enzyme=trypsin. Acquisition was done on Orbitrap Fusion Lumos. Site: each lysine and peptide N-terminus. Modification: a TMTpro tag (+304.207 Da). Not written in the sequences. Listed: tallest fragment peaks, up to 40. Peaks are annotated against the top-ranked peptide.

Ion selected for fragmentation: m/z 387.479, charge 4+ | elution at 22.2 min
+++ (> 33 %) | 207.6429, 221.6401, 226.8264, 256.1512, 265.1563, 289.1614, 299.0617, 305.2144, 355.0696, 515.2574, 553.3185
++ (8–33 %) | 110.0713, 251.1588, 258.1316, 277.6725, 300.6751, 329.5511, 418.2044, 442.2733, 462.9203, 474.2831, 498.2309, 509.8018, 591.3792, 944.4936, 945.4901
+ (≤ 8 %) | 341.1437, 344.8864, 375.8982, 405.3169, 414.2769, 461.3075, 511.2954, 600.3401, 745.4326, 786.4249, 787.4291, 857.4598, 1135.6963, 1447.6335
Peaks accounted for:
289.1614,y2
418.2044,y3
515.2574,y4
258.1316,y4++
474.2831,y5++
509.8018,y6++
553.3185,y7++
442.2733,b1
221.6401,b1++
265.1563,b2++
600.3401,b3
300.6751,b3++
344.8864,b4+++
498.2309,y4-NH3
511.2954,b2-H2O
256.1512,b2-H2O++
414.2769,a1
341.1437,internal PEN
591.3792,internal SAK
110.0713,H immonium
305.2144,tag ion
Candidate peptides:
* HSAKPENR [99%]
Modified residues: only the fixed ones; Elemental formula: C54[13C]14H113N17[15N]4O19; Theoretical neutral mass: 1545.8873 Da; Neutral mass: 1545.887 Da; Termini: one end was not made by the enzyme